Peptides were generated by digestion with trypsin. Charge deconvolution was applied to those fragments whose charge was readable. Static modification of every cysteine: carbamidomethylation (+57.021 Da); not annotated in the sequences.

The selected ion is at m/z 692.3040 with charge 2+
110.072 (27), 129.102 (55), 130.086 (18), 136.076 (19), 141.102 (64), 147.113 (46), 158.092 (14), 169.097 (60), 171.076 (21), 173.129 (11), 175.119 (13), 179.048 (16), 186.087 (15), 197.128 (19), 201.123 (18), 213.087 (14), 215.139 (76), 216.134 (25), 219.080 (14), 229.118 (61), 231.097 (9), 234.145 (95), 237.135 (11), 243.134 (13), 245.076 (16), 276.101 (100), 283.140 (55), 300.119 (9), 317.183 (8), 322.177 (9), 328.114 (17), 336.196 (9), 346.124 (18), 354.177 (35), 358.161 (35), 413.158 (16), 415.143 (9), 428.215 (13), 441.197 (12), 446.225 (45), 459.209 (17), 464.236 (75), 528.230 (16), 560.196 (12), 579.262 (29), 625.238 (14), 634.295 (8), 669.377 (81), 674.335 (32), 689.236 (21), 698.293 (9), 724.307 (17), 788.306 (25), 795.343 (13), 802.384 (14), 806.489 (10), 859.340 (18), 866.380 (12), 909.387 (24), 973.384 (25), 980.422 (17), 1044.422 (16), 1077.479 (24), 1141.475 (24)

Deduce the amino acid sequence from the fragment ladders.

The precursor at m/z 692.3040 with charge 2+ has a neutral mass of 1382.593 Da.

y series, read from the C-terminus, starting from water plus a proton (19.018):
y1 179.048: +160.030 = C(+57.02)
y2 276.101: +97.053 = P
y3 413.158: +137.057 = H
y4 560.196: +147.038 = M(+15.99)
y5 689.236: +129.040 = E
y6 788.306: +99.070 = V
y7 859.340: +71.034 = A
y8 973.384: +114.044 = N
y9 1044.422: +71.038 = A
y10 1141.475: +97.053 = P
From the last y ion to the whole peptide (MH+): 242.13 = perhaps E + L/I, or K + N (order unknown)

Partial sequence: <242.13>PANAVEM[+15.9949]HPC.

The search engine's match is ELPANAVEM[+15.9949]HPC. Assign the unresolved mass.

242.13 = EL (calculated 242.127)
Whole peptide: calculated 1382.596 Da, measured 1382.593.

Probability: 0.99
Annotation: 110.072 -> imm(H), 179.048 -> y1, 215.139 -> a2, 243.134 -> b2, 276.101 -> y2, 283.140 -> int(PAN), 322.177 -> b3-H2O, 354.177 -> int(PANA), 413.158 -> y3, 560.196 -> y4, 625.238 -> y5-CH4SO, 689.236 -> y5, 724.307 -> y6-CH4SO, 788.306 -> y6, 795.343 -> y7-CH4SO, 859.340 -> y7, 909.387 -> y8-CH4SO, 973.384 -> y8, 980.422 -> y9-CH4SO, 1044.422 -> y9, 1077.479 -> y10-CH4SO, 1141.475 -> y10